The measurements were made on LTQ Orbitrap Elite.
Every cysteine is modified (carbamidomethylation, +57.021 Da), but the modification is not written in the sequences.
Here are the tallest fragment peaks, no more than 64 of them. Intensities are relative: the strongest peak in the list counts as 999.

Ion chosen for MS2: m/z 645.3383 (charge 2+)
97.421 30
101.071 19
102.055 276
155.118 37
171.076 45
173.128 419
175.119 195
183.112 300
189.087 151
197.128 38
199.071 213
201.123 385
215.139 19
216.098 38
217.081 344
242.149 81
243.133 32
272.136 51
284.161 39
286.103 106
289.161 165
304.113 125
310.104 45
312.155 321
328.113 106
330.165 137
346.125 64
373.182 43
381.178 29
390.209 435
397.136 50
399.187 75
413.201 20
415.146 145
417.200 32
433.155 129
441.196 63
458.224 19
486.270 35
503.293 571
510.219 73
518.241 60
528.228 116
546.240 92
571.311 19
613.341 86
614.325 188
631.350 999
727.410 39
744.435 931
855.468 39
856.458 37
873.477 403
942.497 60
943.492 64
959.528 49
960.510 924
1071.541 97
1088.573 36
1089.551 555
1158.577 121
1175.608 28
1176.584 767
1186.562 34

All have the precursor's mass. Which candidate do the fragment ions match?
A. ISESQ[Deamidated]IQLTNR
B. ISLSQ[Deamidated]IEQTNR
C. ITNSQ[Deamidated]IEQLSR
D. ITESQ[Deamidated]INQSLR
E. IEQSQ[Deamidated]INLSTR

(A)
Matched fragment ions of the b and y series: 14 for A, 6 for B, 4 for C, 4 for D and 4 for E.

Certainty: almost certain
Fragment assignments: 175.12 y1, 289.16 y2, 390.21 y3, 503.29 y4, 631.35 y5, 744.44 y6, 873.48 y7, 960.51 y8, 1089.55 y9, 1176.58 y10, 201.12 b2, 330.17 b3, 417.20 b4, 546.24 b5, 272.14 y2-NH3, 373.18 y3-NH3, 486.27 y4-NH3, 613.34 y5-H2O, 614.33 y5-NH3, 727.41 y6-NH3, 855.47 y7-H2O, 856.46 y7-NH3, 942.50 y8-H2O, 1071.54 y9-H2O, 1158.58 y10-H2O, 183.11 b2-H2O, 312.16 b3-H2O, 399.19 b4-H2O, 528.23 b5-H2O, 173.13 a2, 518.24 a5, 189.09 int SE-CO, 197.13 int LT-H2O, 199.07 int SE-H2O, 215.14 int LT, 216.10 int TN, 217.08 int SE, 242.15 int IQ, 243.13 int Q[Deamidated]I, 286.10 int SES-H2O, 304.11 int SES, 328.11 int ESQ[Deamidated]-H2O, 346.13 int ESQ[Deamidated], 433.16 int SESQ[Deamidated], 458.22 int SQ[Deamidated]IQ, 101.07 imm. Q, 102.06 imm. E, 943.49 y8-H2O iso1